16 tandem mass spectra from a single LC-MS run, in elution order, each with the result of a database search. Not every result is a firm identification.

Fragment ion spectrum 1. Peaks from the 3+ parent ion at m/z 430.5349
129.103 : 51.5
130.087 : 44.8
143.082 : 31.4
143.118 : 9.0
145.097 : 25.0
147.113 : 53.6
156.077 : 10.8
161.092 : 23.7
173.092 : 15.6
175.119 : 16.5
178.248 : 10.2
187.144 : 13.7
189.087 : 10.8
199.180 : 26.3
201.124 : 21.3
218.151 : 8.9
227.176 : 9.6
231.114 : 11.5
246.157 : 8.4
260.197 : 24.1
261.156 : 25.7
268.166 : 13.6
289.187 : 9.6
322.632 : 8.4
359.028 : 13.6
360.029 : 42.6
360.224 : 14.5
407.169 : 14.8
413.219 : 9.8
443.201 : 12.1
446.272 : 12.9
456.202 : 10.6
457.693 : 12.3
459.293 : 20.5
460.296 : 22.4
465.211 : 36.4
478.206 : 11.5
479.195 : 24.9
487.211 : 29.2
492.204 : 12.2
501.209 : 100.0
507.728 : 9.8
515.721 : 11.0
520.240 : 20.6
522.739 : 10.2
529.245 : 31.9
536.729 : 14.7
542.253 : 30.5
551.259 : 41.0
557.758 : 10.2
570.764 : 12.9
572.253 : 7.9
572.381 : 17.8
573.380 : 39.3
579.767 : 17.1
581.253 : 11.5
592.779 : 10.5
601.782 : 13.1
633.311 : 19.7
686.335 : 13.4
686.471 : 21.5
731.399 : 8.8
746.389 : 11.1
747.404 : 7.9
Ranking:
- STGSVTTTIDAAK plus a calcium ion in place of two protons (+37.947 Da), site not determined - 90%
Explained peaks: {"129.103": "y1-H2O", "130.087": "y1-NH3", "145.097": "y3(2+)", "147.113": "y1", "161.092": "a2", "189.087": "b2", "201.124": "y2-NH3", "218.151": "y2", "289.187": "y3", "542.253": "y11-H2O(2+)", "551.259": "y11(2+)", "592.779": "y12-H2O(2+)", "601.782": "y12(2+)"}

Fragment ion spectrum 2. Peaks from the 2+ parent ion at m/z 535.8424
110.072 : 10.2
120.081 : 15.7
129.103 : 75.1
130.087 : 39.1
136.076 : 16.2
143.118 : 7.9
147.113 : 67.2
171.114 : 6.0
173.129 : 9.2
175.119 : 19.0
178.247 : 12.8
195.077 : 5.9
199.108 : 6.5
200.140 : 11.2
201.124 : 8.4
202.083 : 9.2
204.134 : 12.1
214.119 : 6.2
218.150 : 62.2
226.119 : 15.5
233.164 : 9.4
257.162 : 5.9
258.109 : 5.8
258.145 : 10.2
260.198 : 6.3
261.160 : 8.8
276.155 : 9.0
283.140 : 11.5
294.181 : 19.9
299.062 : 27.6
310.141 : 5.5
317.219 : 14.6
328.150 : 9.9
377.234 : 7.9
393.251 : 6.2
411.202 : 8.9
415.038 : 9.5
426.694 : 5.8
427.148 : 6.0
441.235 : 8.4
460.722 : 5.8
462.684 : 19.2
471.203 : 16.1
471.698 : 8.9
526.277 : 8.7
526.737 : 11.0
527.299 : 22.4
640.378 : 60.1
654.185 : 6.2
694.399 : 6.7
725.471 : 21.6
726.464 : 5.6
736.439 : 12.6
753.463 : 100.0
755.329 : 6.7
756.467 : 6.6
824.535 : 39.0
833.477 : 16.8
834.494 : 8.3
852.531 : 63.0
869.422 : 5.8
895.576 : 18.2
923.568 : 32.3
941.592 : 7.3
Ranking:
- RQLELLVAK via the M+1 peak - 99%
PTMs: none
Elemental formula: C48H88N14O13
Cleavages seen: 5 of 8
Explained peaks: {"129.103": "y1-H2O", "130.087": "y1-NH3", "143.118": "VA-CO internal", "147.113": "y1", "171.114": "VA internal", "200.140": "y2-H2O", "201.124": "y2-NH3", "218.150": "y2", "317.219": "y3", "377.234": "b6(2+)", "527.299": "b4", "640.378": "b5", "725.471": "a6", "736.439": "b6-NH3", "753.463": "b6", "824.535": "a7", "852.531": "b7", "895.576": "a8", "923.568": "b8"}

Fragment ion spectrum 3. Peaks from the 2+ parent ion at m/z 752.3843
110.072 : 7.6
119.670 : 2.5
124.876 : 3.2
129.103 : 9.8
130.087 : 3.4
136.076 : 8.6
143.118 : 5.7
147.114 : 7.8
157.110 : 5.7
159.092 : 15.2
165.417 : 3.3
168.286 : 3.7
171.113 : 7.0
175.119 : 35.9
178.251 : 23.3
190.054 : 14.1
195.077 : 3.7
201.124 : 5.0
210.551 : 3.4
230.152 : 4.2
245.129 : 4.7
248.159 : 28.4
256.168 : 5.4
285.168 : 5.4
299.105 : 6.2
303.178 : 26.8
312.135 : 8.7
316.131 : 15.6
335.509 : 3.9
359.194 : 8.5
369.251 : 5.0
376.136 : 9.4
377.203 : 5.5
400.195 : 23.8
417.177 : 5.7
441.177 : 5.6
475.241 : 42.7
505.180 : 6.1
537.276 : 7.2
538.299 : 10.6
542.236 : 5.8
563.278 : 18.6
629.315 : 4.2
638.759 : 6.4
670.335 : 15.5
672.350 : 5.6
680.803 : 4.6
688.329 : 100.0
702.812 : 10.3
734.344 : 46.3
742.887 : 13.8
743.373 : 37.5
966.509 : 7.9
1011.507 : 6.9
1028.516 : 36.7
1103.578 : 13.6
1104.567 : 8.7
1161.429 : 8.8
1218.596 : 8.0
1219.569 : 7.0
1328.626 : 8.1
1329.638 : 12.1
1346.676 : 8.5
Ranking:
- RQDGIVMIDYHR via the M+1 peak - 55%
Explained peaks: {"110.072": "Imm-H", "136.076": "Imm-Y", "157.110": "y1-H2O", "175.119": "y1", "285.168": "b2", "400.195": "b3", "475.241": "y3", "742.887": "p-H2O(2+)", "743.373": "p-NH3(2+)", "1011.507": "b9-NH3", "1028.516": "b9", "1103.578": "y9", "1218.596": "y10", "1328.626": "b11", "1329.638": "y11-NH3", "1346.676": "y11"}

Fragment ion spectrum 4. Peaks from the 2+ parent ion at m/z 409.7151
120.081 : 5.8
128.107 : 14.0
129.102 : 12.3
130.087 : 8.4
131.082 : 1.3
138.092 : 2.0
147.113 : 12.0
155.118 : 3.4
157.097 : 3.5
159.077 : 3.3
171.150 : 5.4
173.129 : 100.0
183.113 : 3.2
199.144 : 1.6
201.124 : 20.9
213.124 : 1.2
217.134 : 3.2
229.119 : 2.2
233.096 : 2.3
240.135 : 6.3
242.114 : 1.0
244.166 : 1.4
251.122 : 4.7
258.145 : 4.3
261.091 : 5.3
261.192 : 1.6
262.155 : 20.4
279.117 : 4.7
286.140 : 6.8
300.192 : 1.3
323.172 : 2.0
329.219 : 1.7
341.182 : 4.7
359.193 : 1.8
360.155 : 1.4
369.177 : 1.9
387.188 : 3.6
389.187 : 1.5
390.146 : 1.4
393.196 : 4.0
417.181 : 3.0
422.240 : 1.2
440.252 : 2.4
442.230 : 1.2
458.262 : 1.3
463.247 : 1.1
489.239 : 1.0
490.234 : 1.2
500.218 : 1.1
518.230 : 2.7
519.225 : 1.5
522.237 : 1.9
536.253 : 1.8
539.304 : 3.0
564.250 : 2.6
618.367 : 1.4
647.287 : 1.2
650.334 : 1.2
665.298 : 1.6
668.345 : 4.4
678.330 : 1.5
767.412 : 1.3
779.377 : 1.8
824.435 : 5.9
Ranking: unknown

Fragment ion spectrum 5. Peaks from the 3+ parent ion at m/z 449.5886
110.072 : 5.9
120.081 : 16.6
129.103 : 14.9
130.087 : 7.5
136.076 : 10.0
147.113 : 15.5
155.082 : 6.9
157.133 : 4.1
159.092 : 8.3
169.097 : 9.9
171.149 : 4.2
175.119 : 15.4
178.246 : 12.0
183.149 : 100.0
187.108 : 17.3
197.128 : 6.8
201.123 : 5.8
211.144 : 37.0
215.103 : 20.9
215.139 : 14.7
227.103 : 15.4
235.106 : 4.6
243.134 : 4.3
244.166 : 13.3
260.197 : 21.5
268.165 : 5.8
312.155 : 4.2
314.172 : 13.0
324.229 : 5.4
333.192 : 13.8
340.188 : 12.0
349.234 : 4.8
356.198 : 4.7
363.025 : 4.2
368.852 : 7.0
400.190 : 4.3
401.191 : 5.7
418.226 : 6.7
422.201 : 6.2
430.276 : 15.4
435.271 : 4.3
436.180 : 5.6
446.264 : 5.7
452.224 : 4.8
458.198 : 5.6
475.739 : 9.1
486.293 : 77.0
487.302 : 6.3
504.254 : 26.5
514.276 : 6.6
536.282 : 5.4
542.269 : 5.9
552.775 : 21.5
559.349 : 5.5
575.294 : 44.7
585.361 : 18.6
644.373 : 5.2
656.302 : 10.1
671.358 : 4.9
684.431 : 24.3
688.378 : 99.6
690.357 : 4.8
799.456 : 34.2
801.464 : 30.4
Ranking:
- IGHIDPGPLAEVK via the M+1 peak - 85%
PTMs: none
Elemental formula: C61H100N16O18
Cleavages seen: 5 of 12
Explained peaks: {"110.072": "Imm-H", "129.103": "y1-H2O", "130.087": "y1-NH3", "147.113": "y1", "446.264": "y4", "536.282": "b5", "559.349": "y5", "690.357": "b7"}

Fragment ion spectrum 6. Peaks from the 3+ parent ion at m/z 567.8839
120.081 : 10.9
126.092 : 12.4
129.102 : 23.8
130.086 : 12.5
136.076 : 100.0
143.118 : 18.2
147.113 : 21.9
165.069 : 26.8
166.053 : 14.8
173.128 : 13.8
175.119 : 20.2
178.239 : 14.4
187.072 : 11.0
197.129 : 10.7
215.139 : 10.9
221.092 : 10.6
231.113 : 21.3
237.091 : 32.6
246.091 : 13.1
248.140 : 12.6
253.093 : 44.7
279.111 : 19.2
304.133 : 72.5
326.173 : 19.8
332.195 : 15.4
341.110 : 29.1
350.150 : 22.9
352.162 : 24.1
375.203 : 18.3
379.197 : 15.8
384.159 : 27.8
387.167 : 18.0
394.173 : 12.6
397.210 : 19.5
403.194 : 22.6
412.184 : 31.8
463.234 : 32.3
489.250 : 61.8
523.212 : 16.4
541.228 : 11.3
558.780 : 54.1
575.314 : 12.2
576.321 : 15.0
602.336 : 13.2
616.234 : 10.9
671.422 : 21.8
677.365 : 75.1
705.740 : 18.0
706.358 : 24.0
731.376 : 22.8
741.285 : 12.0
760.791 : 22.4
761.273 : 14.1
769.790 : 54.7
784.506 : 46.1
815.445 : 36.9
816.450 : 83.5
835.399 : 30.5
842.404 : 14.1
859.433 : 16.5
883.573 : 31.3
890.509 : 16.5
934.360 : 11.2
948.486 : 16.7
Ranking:
- YGSYSFDDEGNPGQK with a calcium ion in place of two protons (+37.947 Da) (unlocalised) - 40%
Explained peaks: {"120.081": "Imm-F", "129.102": "y1-H2O", "130.086": "y1-NH3", "136.076": "Imm-Y", "147.113": "y1", "221.092": "b2", "332.195": "y3", "384.159": "y7(2+)", "616.234": "y11(2+)", "741.285": "y13(2+)", "760.791": "y14-H2O(2+)", "761.273": "y14-NH3(2+)", "769.790": "y14(2+)"}

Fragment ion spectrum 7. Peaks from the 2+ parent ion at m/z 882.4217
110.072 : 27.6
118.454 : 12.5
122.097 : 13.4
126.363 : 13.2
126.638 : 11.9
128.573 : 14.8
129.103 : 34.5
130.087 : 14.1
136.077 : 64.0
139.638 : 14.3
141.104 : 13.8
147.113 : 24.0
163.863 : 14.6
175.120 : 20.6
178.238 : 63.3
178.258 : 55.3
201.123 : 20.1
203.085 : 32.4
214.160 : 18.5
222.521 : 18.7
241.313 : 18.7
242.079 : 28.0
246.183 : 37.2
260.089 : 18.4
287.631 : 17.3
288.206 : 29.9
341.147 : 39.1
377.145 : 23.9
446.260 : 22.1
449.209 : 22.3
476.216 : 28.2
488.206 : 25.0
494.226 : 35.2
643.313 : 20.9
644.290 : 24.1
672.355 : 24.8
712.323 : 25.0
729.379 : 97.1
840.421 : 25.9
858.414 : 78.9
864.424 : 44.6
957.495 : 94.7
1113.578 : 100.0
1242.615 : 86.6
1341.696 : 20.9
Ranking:
- YN[Deamidated]GSVEGVVEGPEAEVK - 90%
PTMs: deamidation on N2
Elemental formula: C76H118N18O30
Precursor error: +1.5 ppm
Cleavages seen: 10 of 16
Explained peaks: {"129.103": "y1-H2O", "130.087": "y1-NH3", "136.077": "Imm-Y", "147.113": "y1", "242.079": "N[Deamidated]GS-H2O internal", "246.183": "y2", "260.089": "N[Deamidated]GS internal", "446.260": "y4", "672.355": "y6", "729.379": "y7", "840.421": "y8-H2O", "858.414": "y8", "957.495": "y9", "1113.578": "y11", "1242.615": "y12", "1341.696": "y13"}

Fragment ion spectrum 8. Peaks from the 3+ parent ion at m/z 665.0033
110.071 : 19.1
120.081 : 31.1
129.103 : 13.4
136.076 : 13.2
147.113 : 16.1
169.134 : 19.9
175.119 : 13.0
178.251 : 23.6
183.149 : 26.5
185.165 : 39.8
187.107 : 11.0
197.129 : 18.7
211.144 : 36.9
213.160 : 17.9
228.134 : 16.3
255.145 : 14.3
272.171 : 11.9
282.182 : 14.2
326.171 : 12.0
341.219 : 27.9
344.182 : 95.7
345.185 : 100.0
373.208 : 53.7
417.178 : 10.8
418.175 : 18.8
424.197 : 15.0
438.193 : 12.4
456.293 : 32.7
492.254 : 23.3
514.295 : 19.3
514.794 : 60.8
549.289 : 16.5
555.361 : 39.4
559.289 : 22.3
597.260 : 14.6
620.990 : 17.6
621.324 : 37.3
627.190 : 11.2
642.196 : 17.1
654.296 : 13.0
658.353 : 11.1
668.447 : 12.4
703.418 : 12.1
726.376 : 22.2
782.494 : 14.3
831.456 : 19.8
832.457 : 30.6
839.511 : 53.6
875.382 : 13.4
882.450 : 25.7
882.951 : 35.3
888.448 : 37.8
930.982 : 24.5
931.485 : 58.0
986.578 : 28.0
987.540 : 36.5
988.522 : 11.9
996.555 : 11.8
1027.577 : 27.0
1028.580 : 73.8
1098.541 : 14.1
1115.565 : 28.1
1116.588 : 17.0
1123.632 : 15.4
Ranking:
- MPGGPHEYHFGNLVALPR via the M+1 peak - 99%
PTMs: none
Elemental formula: C91H134N26O23S
Cleavages seen: 11 of 17
Explained peaks: {"110.071": "Imm-H", "120.081": "Imm-F", "136.076": "Imm-Y", "175.119": "y1", "255.145": "y2-NH3", "272.171": "y2", "282.182": "ALP internal", "456.293": "y4", "555.361": "y5", "620.990": "y17(3+)", "621.324": "y17(3+) isotope", "668.447": "y6", "782.494": "y7", "839.511": "y8", "882.450": "y16(2+)", "882.951": "y16(2+) isotope", "930.982": "y17(2+)", "931.485": "y17(2+) isotope", "986.578": "y9", "1123.632": "y10"}

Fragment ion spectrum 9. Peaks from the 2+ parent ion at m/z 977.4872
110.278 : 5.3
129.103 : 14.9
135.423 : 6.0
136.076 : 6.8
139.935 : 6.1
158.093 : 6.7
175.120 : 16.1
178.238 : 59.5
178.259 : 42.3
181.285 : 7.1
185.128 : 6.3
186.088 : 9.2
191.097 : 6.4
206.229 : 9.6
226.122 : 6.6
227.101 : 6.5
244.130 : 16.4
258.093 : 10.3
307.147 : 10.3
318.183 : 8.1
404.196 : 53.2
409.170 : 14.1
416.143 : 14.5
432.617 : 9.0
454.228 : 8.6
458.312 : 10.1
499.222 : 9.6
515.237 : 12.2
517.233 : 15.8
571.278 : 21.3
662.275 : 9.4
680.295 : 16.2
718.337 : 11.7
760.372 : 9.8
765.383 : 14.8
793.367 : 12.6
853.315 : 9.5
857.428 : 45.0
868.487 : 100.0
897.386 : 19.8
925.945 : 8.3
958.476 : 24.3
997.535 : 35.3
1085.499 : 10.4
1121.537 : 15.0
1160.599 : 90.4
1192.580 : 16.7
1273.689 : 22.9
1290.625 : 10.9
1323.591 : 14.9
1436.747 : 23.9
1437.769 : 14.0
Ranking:
- KDTGDYIYEPSPEAVLR via the M+1 peak - 99%
PTMs: none
Elemental formula: C87H133N21O30
Cleavages seen: 8 of 16
Explained peaks: {"136.076": "Imm-Y", "158.093": "y1-NH3", "175.120": "y1", "226.122": "b2-H2O", "227.101": "b2-NH3", "244.130": "b2", "458.312": "y4", "499.222": "b5-H2O", "517.233": "b5", "662.275": "b6-H2O", "680.295": "b6", "765.383": "a7", "793.367": "b7", "868.487": "y8", "997.535": "y9", "1085.499": "b9", "1160.599": "y10", "1273.689": "y11", "1436.747": "y12"}

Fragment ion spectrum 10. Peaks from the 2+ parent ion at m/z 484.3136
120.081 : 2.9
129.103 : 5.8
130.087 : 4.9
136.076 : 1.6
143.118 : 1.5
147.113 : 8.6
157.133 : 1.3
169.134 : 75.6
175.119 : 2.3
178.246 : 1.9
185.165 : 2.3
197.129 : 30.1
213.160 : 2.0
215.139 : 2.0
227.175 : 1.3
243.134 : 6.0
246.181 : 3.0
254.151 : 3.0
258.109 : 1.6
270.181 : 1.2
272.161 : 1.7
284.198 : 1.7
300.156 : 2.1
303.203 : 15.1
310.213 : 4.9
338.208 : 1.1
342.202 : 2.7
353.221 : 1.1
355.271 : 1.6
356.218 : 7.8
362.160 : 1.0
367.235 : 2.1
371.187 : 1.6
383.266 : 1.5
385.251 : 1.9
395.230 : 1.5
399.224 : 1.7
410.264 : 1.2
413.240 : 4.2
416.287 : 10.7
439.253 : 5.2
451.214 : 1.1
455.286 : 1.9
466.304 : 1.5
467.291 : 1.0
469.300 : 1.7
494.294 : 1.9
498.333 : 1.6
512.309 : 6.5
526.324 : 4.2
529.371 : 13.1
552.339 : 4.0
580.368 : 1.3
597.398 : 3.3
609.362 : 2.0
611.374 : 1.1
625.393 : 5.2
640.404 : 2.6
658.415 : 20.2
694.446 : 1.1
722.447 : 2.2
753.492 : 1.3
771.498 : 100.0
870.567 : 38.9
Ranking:
- PVLELLGVK - 99%
PTMs: none
Elemental formula: C46H82N10O12
Precursor error: +1.3 ppm
Cleavages seen: 8 of 8
Explained peaks: {"129.103": "y1-H2O", "130.087": "y1-NH3", "147.113": "y1", "169.134": "a2", "185.165": "VL-CO internal", "197.129": "b2", "213.160": "VL internal", "215.139": "LE-CO internal", "227.175": "LL internal", "243.134": "LE internal", "246.181": "y2", "270.181": "LGV internal", "284.198": "LLG internal", "303.203": "y3", "310.213": "b3", "338.208": "LEL-H2O internal", "342.202": "VLE internal", "356.218": "LEL internal", "383.266": "LLGV internal", "413.240": "ELLG internal", "416.287": "y4", "439.253": "b4", "455.286": "VLEL internal", "469.300": "LELL internal", "529.371": "y5", "552.339": "b5", "640.404": "y6-H2O", "658.415": "y6", "694.446": "a7", "722.447": "b7", "753.492": "y7-H2O", "771.498": "y7", "870.567": "y8"}

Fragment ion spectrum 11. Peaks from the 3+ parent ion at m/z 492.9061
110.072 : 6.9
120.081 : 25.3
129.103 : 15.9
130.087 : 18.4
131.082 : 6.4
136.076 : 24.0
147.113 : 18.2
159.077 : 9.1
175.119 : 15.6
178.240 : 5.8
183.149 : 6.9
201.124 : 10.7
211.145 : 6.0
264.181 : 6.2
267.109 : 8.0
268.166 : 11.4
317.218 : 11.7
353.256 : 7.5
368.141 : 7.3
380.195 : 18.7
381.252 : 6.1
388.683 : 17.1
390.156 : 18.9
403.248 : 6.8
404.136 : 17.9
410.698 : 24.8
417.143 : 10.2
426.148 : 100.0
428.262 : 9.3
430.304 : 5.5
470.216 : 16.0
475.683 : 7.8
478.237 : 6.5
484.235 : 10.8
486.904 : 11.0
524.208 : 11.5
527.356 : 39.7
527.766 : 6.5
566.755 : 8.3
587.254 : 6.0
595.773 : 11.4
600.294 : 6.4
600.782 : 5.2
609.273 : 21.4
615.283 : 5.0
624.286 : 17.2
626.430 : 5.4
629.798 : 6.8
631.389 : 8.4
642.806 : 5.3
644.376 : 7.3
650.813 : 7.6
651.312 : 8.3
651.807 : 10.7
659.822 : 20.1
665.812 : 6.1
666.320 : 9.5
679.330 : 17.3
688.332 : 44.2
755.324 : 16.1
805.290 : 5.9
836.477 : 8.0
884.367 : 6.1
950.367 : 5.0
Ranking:
- TGTYFQDVPLGLK and a calcium ion in place of two protons (+37.947 Da), position not fixed by the fragments - 90%
Explained peaks: {"120.081": "Imm-F", "129.103": "y1-H2O", "130.087": "y1-NH3", "131.082": "a2", "136.076": "Imm-Y", "147.113": "y1", "159.077": "b2", "264.181": "y5(2+)", "268.166": "PLG internal", "317.218": "y3", "381.252": "PLGL internal", "430.304": "y4", "486.904": "p-H2O(3+)", "527.356": "y5", "527.766": "y9(2+)", "600.294": "y10-H2O(2+)", "600.782": "y10-NH3(2+)", "626.430": "y6", "650.813": "y11-H2O(2+)", "651.312": "y11-NH3(2+)", "659.822": "y11(2+)", "679.330": "y12-H2O(2+)", "688.332": "y12(2+)", "950.367": "b8"}

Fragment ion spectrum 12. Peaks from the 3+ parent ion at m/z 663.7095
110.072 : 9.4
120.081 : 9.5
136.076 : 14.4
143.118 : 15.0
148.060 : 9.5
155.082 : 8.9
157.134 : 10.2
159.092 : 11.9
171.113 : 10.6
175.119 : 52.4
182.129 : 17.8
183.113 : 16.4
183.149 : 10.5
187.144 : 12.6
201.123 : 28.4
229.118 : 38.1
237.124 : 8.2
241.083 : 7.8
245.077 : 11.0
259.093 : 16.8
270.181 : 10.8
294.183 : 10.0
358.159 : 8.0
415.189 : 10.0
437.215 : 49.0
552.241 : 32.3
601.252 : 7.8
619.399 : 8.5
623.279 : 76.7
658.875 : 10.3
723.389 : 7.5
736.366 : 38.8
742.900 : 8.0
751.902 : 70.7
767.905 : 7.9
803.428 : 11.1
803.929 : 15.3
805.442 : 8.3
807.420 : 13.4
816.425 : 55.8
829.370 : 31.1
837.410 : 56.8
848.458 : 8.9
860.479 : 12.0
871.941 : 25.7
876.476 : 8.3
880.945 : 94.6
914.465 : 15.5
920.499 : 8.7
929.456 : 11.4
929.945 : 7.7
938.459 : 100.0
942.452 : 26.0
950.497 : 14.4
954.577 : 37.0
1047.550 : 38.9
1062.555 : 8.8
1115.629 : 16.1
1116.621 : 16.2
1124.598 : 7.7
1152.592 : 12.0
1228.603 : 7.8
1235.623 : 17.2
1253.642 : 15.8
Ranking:
- GLVLAAEGWHPGVTGIIAAR via the M+1 peak - 60%
Explained peaks: {"110.072": "Imm-H", "143.118": "a2", "159.092": "Imm-W", "171.113": "b2", "175.119": "y1", "270.181": "b3", "658.875": "y13-H2O(2+)", "723.389": "b15(2+)", "767.905": "y15(2+)", "803.428": "y16(2+)", "803.929": "y16(2+) isotope", "954.577": "y10"}

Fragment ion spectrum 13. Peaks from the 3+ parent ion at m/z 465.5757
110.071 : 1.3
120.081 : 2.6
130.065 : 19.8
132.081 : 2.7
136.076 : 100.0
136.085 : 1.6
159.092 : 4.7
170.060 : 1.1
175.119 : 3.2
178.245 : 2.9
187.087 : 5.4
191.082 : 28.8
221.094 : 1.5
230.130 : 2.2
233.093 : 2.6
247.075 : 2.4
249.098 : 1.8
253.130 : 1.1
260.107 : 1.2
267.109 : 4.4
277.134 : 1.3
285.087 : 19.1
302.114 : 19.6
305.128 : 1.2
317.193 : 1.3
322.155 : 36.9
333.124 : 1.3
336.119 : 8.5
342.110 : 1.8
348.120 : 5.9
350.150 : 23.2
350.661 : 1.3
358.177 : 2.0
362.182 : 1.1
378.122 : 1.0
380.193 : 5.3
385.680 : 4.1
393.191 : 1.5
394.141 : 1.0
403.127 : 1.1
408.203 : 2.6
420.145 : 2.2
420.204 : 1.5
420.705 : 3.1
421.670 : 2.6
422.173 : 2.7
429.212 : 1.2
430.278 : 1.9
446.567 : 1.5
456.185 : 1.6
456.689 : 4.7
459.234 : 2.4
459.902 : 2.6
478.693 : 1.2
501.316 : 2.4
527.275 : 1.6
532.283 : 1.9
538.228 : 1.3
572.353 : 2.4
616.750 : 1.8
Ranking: no confident match

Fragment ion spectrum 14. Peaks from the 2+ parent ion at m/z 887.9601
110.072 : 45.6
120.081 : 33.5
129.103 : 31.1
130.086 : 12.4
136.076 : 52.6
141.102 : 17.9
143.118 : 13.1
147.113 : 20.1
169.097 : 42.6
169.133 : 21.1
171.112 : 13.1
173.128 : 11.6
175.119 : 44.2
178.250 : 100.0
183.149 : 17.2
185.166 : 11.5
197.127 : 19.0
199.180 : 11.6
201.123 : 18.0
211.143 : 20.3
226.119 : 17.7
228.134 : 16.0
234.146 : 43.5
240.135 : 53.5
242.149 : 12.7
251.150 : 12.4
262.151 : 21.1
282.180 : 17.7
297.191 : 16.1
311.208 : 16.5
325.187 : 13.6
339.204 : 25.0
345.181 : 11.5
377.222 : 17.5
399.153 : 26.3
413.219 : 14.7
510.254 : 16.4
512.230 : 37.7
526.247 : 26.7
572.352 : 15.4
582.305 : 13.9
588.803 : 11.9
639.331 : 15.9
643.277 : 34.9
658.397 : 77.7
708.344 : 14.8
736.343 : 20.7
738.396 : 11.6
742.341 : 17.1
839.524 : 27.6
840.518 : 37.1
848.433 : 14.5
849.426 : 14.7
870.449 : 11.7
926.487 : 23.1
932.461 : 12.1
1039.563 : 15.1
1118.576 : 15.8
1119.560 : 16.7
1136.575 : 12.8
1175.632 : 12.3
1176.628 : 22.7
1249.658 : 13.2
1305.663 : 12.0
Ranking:
- PAAVMEHLTSVIYESK - 99%
PTMs: none
Elemental formula: C79H127N19O25S
Precursor error: +4.8 ppm
Cleavages seen: 12 of 15
Explained peaks: {"110.072": "Imm-H", "129.103": "y1-H2O", "130.086": "y1-NH3", "136.076": "Imm-Y", "141.102": "a2", "147.113": "y1", "169.097": "b2", "234.146": "y2", "240.135": "b3", "242.149": "AAV internal", "311.208": "a4", "339.204": "b4", "345.181": "y3-H2O", "510.254": "b10-H2O(2+)", "526.247": "y4", "639.331": "y5", "708.344": "a7", "736.343": "b7", "738.396": "y6", "849.426": "b8", "926.487": "y8", "932.461": "b9-H2O", "1039.563": "y9", "1118.576": "b11-H2O", "1136.575": "b11", "1176.628": "y10", "1249.658": "b12", "1305.663": "y11"}

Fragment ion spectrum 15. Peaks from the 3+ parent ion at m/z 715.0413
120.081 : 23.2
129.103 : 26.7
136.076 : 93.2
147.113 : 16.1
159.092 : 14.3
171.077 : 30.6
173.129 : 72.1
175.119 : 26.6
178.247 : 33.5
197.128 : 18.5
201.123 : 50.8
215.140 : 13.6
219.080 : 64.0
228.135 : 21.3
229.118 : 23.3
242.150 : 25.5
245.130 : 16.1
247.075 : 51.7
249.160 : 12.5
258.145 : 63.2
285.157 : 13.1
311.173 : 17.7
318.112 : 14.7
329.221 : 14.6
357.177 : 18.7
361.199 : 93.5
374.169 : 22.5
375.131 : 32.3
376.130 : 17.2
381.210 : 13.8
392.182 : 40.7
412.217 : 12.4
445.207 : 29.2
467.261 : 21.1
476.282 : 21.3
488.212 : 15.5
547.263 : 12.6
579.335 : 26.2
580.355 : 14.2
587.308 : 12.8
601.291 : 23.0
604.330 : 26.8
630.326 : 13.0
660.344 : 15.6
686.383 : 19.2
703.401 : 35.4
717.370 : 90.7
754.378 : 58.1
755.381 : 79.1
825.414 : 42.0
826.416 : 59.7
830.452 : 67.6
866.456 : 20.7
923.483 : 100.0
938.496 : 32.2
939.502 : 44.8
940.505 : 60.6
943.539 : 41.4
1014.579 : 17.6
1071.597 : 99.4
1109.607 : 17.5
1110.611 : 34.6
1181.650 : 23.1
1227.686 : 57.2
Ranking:
- LDYLAGMLNNLGYVQTVEK via the M+2 peak - 90%
PTMs: none
Elemental formula: C96H153N23O30S
Cleavages seen: 7 of 18
Explained peaks: {"129.103": "y1-H2O", "136.076": "Imm-Y", "147.113": "y1", "201.123": "a2", "229.118": "b2", "242.150": "LAG internal", "258.145": "y2-H2O", "285.157": "NLG internal", "374.169": "b3-H2O", "392.182": "b3", "587.308": "y5-NH3", "604.330": "y5", "703.401": "y6", "866.456": "y7", "923.483": "y8"}

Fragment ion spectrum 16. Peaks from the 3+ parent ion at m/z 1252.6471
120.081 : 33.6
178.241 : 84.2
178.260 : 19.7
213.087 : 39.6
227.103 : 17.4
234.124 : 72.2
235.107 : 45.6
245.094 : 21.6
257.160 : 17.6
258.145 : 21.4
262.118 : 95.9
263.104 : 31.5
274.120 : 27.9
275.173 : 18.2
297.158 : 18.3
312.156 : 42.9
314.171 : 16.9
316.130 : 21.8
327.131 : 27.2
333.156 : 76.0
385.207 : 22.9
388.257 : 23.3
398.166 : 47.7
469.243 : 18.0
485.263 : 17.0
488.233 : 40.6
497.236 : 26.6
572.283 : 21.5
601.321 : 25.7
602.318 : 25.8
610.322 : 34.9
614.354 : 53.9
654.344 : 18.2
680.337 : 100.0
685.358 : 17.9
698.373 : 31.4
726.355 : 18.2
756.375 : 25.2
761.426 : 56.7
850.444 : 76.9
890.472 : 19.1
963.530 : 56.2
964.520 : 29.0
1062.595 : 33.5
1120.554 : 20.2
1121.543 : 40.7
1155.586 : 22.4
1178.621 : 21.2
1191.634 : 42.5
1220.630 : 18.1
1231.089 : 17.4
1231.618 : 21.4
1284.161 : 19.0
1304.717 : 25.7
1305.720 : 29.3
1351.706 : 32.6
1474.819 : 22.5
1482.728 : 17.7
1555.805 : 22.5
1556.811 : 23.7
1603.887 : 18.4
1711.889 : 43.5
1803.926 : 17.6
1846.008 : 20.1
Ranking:
- NFAPDVVFNALHGKPGEDGSVQ[Deamidated]GLLEVLGLPYTGSR via the M+1 peak - 35%
- NFAPDVVFN[Deamidated]ALHGKPGEDGSVQGLLEVLGLPYTGSR via the M+1 peak - 30%
- NFAPDVVFNALHGKPGEDGSVQGLLEVLGLPYTGSR via the M+2 peak - 25%
The extra dalton could be deamidation or an isotope peak.
Explained peaks for the first candidate: {"120.081": "Imm-F", "234.124": "a2", "245.094": "b2-NH3", "262.118": "b2", "312.156": "PDV internal", "314.171": "DVV internal", "316.130": "b3-NH3", "333.156": "b3", "680.337": "y6", "726.355": "b7-NH3", "850.444": "y8", "963.530": "y9", "1062.595": "y10", "1178.621": "y23-NH3(2+)", "1191.634": "y11", "1284.161": "y25(2+)", "1304.717": "y12", "1305.720": "y12 isotope", "1474.819": "y14", "1603.887": "y15", "1711.889": "y33(2+)"}

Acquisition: Sample from Moorella thermoacetica ATCC 39073. Conditions of this sample: strain: ATCC 39073. Protease for the digest: trypsin. Tandem mass spectra were obtained on Orbitrap Fusion Lumos by means of HCD fragmentation.